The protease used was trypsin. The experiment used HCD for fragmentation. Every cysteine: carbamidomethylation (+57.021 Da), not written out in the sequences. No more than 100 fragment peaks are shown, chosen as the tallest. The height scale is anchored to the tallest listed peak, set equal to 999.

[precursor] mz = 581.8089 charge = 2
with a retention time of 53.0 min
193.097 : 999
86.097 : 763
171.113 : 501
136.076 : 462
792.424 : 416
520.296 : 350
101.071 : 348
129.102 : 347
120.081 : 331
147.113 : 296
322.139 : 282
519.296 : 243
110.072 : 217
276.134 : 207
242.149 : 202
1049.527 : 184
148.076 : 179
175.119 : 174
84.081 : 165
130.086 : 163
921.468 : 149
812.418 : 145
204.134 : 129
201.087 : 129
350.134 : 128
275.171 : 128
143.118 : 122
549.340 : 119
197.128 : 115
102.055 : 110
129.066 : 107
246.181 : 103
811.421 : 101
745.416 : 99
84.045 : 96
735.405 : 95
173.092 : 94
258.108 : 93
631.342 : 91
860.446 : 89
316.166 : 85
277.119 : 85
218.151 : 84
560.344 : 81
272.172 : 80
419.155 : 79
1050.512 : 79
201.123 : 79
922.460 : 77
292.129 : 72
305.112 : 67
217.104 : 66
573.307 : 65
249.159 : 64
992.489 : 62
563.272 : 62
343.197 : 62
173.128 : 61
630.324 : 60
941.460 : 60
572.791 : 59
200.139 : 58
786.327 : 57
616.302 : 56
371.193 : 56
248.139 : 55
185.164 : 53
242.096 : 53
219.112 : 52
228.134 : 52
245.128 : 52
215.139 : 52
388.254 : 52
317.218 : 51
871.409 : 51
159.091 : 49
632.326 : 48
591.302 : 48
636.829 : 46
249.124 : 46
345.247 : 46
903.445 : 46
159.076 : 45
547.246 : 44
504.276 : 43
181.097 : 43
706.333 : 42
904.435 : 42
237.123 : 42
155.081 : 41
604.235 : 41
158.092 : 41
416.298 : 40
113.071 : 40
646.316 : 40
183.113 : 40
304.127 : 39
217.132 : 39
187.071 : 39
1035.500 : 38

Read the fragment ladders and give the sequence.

The 2+ precursor ion, m/z 581.8089, has neutral mass 1161.603 Da.

Reading from the C-terminal end, the y series starts at water plus a proton (19.018):
y1 147.113: +128.095 = K
y2 246.181: +99.068 = V
y3 345.247: +99.066 = V
y5 549.340: +204.093 = perhaps F + G (order unknown)
y? 735.405: +186.065 = perhaps W, or A + D, or E + G (order unknown)
y? 792.424: +57.019 = G
y? 921.468: +129.044 = E
y? 1049.527: +128.059 = perhaps Q, or A + G (order unknown)
From the last y ion to the intact peptide (MH+): 113.08 = L/I

We read the b series from the N-terminus, starting from a proton (1.007):
b2 171.113: +170.106 = perhaps A + V, or G + L/I (order unknown)
b3 242.149: +71.036 = A
b4 371.193: +129.044 = E

Across the two ladders, b 171.113 to the complement of y 1049.527: 57.02 = G

Putting the steps together: LGAEG[186.065 Da][204.093 Da]VVK. This is not a full sequence. Any L could be I.

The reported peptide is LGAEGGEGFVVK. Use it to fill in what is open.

186.065 Da is GE, whose residues add up to 186.064.
204.093 Da is GF, whose residues add up to 204.090.
The peptide's calculated mass is 1161.603 Da.

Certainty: very strong
Marked peaks:
imm(E-H2O): 84.045
imm(K-NH3): 84.081
imm(L/I): 86.097
imm(E): 102.055
imm(F): 120.081
y(1)-H2O: 129.102
y(1)-NH3: 130.086
a(2): 143.118
y(1): 147.113
b(2): 171.113
b(3): 242.149
y(2): 246.181
internal GAE: 258.108
a(4): 343.197
y(3): 345.247
b(4): 371.193
y(5): 549.340
y(7): 735.405
y(8): 792.424
y(9)-NH3: 904.435
y(9): 921.468
y(11): 1049.527